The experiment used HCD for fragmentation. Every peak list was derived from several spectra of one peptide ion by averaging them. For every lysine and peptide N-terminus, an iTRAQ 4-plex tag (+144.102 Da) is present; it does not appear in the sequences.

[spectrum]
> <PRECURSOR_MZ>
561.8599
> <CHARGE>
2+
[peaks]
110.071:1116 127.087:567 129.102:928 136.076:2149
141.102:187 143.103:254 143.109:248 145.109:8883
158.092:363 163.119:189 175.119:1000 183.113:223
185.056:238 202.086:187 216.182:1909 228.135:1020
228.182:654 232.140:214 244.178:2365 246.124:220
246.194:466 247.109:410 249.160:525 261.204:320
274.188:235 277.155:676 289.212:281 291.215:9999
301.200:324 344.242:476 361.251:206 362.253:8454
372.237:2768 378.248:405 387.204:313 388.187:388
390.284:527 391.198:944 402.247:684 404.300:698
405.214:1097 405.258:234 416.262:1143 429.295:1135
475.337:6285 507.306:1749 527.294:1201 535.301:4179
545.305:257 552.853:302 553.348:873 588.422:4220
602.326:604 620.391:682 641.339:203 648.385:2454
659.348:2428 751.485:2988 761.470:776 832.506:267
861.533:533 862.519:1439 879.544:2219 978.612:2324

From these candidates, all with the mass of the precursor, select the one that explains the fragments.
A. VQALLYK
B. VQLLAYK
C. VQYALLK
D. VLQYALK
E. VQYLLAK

Choose E, VQYLLAK. Count of matched b and y ions: 6 for A, 6 for B, 9 for C, 7 for D and 12 for E.

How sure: confident
Marked peaks: 136.08 -> imm. Y; 145.11 -> tag ion; 216.18 -> a1; 244.18 -> b1; 249.16 -> internal YL-28; 274.19 -> y1-17; 277.16 -> internal YL; 291.22 -> y1; 344.24 -> a2; 362.25 -> y2; 372.24 -> b2; 405.21 -> internal QYL; 475.34 -> y3; 507.31 -> a3; 535.30 -> b3; 552.85 -> precursor-18^2; 553.35 -> precursor-17^2; 588.42 -> y4; 620.39 -> a4; 648.39 -> b4; 751.49 -> y5; 761.47 -> b5; 832.51 -> b6; 862.52 -> y6-17; 879.54 -> y6